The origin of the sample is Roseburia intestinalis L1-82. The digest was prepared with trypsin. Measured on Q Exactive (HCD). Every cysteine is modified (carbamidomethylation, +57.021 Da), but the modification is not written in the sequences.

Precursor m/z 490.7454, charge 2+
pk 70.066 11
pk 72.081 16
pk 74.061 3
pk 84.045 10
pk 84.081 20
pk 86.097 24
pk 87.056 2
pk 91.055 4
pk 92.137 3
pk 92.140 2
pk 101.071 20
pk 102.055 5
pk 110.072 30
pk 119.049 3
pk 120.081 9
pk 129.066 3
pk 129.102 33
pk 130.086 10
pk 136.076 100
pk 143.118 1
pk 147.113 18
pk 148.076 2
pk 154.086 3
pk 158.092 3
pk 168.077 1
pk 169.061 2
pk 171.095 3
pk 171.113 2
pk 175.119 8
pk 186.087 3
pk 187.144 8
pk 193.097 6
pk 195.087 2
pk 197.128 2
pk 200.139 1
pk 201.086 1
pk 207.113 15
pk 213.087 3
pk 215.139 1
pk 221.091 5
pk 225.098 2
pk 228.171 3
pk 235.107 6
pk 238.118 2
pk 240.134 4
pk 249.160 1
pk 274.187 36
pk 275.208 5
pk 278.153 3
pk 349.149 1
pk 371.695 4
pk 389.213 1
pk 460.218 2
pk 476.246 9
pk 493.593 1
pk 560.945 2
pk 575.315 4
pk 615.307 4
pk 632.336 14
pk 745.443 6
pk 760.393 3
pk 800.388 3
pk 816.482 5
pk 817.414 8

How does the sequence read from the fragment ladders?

Neutral mass 979.476 Da (precursor m/z 490.7454, 2+).

y series (read from the C-terminus; start 19.018, water plus a proton):
y1 175.119: +156.101 = R
y2 274.187: +99.068 = V
y3 389.213: +115.026 = D
y4 476.246: +87.033 = S
y5 575.315: +99.069 = V
y6 632.336: +57.021 = G
y7 760.393: +128.057 = Q
y8 817.414: +57.021 = G
How far from the last y ion to MH+? 163.07 = Y

From the N-terminus, the b series, with one proton (1.007) as its origin:
b2 221.091: +220.084 = maybe G + Y; order not shown
b3 349.149: +128.058 = Q

The peptide YGQGVSDVR is the match, with a theoretical mass of 979.472 Da.

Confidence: firm, 99%
Ions assigned:
mz,ion
175.119,y1
274.187,y2
389.213,y3
476.246,y4
575.315,y5
632.336,y6
760.393,y7
817.414,y8
221.091,b2
349.149,b3
158.092,y1-NH3
615.307,y6-NH3
371.695,y7-H2O^2+
800.388,y8-NH3
193.097,a2
186.087,GQ internal
72.081,immonium V
84.045,immonium Q-NH3
101.071,immonium Q
136.076,immonium Y